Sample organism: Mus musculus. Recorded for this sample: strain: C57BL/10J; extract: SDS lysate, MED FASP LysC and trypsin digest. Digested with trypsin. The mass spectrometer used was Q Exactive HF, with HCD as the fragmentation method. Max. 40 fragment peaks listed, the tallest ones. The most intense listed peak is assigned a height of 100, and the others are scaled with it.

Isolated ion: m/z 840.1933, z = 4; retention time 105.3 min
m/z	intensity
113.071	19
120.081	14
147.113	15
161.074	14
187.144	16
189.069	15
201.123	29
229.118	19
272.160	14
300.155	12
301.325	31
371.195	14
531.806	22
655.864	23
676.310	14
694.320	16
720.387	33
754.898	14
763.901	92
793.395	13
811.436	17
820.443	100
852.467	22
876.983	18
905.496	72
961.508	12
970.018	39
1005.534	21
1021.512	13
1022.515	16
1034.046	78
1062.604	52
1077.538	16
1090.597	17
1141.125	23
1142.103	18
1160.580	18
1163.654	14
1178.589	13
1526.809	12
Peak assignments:
147.113: y1 +K
852.467: y7
1062.604: y9 +PL
531.806: y9++
1163.654: y10 +T
655.864: y11++ +F
720.387: y12++ +E
763.901: y13++ +S
820.443: y14++ +I
876.983: y15++ +I
905.496: y16++ +G
970.018: y17++ +E
1005.534: y18++ +A
1034.046: y19++ +G
1090.597: y20++ +L
189.069: b2 +GM
694.320: b7
793.395: b8 +V
1077.538: b11 +QGV
1178.589: b12 +T
754.898: y13-H2O++
811.436: y14-H2O++
961.508: y17-NH3++
676.310: b7-H2O
1160.580: b12-H2O
161.074: a2
201.123: int(VT)
229.118: int(EV)
272.160: int(TLG)
300.155: int(EGI)
371.195: int(LGAE)
120.081: imm(F)
Hits:
* GMGSTFIVQGVTLGAEGIISEFTPLPREVSHK: firm
Modified residues: none
Theoretical neutral mass: 3356.7439 Da
Precursor mass error: +0.1 ppm
Bonds covered: 18 of 31
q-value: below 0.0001
Species: Mus musculus
Observed mass: 3356.744 Da